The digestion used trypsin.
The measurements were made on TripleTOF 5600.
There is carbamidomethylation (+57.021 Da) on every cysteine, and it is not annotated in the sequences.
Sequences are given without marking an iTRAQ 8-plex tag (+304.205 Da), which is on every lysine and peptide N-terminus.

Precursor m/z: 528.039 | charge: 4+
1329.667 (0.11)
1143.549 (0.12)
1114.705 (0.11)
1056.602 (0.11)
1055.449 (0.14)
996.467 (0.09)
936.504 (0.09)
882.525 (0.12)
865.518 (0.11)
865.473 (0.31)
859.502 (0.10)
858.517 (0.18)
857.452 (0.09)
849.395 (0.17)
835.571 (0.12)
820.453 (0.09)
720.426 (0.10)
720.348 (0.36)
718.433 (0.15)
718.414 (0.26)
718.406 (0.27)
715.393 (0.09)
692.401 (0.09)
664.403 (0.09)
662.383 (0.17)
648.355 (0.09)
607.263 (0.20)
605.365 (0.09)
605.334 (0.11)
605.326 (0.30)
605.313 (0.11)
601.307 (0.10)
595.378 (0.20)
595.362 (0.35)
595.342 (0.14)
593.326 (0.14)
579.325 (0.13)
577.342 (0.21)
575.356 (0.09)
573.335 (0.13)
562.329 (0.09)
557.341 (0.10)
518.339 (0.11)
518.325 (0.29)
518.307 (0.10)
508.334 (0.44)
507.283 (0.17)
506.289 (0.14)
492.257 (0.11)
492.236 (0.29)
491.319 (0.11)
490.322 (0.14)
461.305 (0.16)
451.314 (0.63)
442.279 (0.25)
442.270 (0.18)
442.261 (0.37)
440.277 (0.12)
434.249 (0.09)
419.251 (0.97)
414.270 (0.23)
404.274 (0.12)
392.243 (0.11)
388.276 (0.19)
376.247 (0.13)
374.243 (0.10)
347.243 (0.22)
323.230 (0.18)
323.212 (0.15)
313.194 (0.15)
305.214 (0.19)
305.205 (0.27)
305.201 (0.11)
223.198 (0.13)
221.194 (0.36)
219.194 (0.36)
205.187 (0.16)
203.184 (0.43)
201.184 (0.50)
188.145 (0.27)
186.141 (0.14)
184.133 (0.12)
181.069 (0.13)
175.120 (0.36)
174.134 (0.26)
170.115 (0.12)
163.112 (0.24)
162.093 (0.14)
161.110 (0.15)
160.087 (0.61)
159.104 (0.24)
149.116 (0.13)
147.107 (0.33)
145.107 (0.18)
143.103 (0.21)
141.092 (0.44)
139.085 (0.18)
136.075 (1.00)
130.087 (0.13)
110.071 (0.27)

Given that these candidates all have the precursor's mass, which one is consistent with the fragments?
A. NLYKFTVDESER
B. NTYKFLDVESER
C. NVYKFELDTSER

Candidate C: NVYKFELDTSER. Matched b and y ions per candidate: 2 for A, 2 for B and 9 for C.

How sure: 0.99
Fragment assignments: Imm-Y = 136.075, b(1) = 419.251, y(1) = 175.120, y(6) = 720.348, y(4) = 492.236, b(2) = 518.325, y(5) = 607.263, y(7) = 849.395, a(2) = 490.322, b(4)++ = 557.341, y(8) = 996.467